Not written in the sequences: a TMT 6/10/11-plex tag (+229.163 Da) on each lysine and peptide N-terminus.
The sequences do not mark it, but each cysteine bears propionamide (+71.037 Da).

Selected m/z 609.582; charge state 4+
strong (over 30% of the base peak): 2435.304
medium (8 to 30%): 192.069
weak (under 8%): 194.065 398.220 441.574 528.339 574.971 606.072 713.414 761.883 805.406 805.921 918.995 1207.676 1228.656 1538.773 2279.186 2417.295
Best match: INAANIATDDERDKFAGR (confidence 90%)
Mods: only the fixed ones; Chemical formula: C98[13C]8H173N29[15N]2O34; Calculated monoisotopic mass: 2434.2970 Da; Intensity explained: 83%; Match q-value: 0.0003; Protein match: Sodium/potassium-transporting ATPase subunit beta-2 (Atp1b2, P14231); Observed mass: 2434.299 Da
Peaks accounted for:
ion	m/z
p	2435.304
b5	713.414
y8	1207.676
y12++	805.406
y11	1538.773
b10	1228.656
y9+++	441.574
b3	528.339
y13+++	574.971

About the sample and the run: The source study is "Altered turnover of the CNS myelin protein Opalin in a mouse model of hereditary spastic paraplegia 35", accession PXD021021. Sample species: Mus musculus. Digestion: trypsin. Measured on LTQ Orbitrap Velos. These are deconvoluted peaks, so an ion of higher charge, the precursor included, can appear at its 1+ m/z.